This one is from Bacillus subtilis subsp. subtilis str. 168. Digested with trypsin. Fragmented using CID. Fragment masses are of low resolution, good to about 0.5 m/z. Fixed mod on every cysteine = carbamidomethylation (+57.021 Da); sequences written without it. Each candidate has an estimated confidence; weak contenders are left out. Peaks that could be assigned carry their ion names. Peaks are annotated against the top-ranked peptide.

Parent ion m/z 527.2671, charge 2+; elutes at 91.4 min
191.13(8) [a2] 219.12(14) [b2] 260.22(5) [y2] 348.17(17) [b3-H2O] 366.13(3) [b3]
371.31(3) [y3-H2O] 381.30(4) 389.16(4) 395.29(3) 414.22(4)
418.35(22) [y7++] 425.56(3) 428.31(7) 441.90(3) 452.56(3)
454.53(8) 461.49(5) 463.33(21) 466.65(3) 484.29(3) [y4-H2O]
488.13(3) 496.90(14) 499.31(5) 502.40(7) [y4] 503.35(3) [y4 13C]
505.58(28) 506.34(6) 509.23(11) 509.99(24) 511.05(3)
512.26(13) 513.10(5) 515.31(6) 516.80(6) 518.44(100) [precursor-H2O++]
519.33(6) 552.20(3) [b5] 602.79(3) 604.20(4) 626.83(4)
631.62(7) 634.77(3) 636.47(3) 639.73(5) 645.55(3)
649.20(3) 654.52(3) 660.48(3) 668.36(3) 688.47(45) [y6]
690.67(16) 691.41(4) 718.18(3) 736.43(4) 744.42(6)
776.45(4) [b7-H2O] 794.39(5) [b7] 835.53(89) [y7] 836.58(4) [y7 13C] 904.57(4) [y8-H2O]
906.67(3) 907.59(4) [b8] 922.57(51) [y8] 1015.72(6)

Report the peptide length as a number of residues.
Residues: 9.

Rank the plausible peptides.
MSFGELELK [secure, 99%]

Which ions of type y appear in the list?
y2, y4, y6, y7 and y8.

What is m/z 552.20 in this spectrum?
m/z 552.20, ion b5, the first 5 residues (MSFGE), charge 1+.

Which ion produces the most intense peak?
The identity of the m/z 518.44 peak is precursor-H2O++: the whole peptide after loss of water.

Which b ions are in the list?
b2, b3, b5, b7 and b8.